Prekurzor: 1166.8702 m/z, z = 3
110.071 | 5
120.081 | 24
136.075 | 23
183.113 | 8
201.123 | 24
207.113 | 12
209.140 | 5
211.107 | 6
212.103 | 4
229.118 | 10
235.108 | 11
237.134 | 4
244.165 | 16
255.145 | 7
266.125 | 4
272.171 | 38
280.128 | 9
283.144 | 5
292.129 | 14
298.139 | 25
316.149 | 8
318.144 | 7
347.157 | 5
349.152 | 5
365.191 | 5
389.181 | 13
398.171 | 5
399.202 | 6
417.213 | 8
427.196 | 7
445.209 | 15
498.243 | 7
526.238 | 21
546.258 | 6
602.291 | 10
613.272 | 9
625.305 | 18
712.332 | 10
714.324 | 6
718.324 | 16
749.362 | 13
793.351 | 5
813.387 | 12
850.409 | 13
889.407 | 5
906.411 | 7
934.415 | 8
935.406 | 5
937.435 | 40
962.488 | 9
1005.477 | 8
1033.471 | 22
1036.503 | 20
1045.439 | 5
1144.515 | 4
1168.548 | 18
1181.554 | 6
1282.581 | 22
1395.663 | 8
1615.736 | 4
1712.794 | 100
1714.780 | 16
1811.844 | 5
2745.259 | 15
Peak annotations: imm(H) = 110.071, imm(F) = 120.081, imm(Y) = 136.075, a2+ = 201.123, int. SF-CO = 207.113, int. HV-CO = 209.140, b2-H2O+ = 211.107, b2+ = 229.118, int. SF = 235.108, int. HV = 237.134, y2-NH3+ = 255.145, int. QH = 266.125, y2+ = 272.171, int. YQ = 292.129, b3-H2O+ = 298.139, b3+ = 316.149, int. PGY = 318.144, int. YQG = 349.152, int. QHV = 365.191, int. PYQ = 389.181, int. SFY = 398.171, int. VPGY = 417.213, b4-H2O+ = 445.209, int. PYQH = 526.238, int. PGYID = 546.258, y6+ = 602.291, int. PYQHV = 625.305, y7+ = 749.362, b7-H2O+ = 793.351, y8+ = 850.409, y9+ = 937.435, y10+ = 1036.503, b10-H2O+ = 1144.515, y12+ = 1282.581, y13+ = 1395.663, y15+ = 1615.736, y16+ = 1712.794, y17+ = 1811.844, y25+ = 2745.259
ID: EVSFYQGYTSPYQHVPGYIDMVSTFGSGEPR
P(correct): 90%
Calculated monoisotopic mass: 3497.5874 Da; Precursor error: +0.4 ppm; Bonds covered: 14 of 30; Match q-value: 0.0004; Order not fixed by the main ion series: E1-V2, F4-Q6, G7-H14, G17-Y18, D20-M21, G26-E29, P30-R31

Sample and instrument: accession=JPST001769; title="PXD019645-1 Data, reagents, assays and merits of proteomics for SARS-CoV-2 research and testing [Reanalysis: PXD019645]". Digested with trypsin. Data were collected on Orbitrap Fusion Lumos.